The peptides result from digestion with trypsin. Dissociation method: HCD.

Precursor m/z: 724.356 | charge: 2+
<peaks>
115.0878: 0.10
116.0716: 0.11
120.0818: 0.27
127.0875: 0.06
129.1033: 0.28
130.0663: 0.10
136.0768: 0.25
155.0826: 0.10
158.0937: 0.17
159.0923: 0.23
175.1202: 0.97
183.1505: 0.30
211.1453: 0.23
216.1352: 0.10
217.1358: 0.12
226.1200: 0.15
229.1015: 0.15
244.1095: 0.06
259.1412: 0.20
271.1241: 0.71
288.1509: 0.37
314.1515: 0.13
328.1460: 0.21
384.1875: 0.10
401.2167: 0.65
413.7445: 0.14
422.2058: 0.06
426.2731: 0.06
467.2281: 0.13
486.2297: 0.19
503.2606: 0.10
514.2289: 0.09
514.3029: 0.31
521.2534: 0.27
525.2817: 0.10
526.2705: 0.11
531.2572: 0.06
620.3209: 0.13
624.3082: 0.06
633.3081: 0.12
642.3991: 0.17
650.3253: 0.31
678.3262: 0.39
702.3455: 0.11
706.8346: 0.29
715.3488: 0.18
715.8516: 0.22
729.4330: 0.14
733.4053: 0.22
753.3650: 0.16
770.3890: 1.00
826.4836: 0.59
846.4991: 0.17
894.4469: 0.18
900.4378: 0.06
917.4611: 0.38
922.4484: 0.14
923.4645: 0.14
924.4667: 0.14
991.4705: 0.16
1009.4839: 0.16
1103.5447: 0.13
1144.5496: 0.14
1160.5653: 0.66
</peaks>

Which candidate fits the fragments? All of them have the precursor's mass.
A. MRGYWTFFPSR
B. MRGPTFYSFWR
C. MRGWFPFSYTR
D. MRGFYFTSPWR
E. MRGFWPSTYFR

Option C. Tally of matched b and y ions: 4 for A, 4 for B, 11 for C, 4 for D and 6 for E.

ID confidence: high
Marked peaks: 770.3890 [y6+], 175.1202 [y1+], 271.1241 [b2-NH3+], 1160.5653 [y9+], 678.3262 [b5+], 917.4611 [y7+], 288.1509 [b2+], 650.3253 [y10-NH3++], 120.0818 [Imm-F], 136.0768 [Imm-Y], 159.0923 [Imm-W], 715.8516 [p-NH3++], 328.1460 [b3-NH3+], 259.1412 [y2-NH3+], 715.3488 [p-H2O++], 158.0937 [y1-NH3+], 991.4705 [b8-H2O+], 753.3650 [y6-NH3+], 1009.4839 [b8+], 922.4484 [b7+], 1103.5447 [y8+], 526.2705 [y4+], 503.2606 [a4+], 514.2289 [b4-NH3+], 244.1095 [internal GW], 422.2058 [y3-NH3+], 531.2572 [b4+], 900.4378 [y7-NH3+]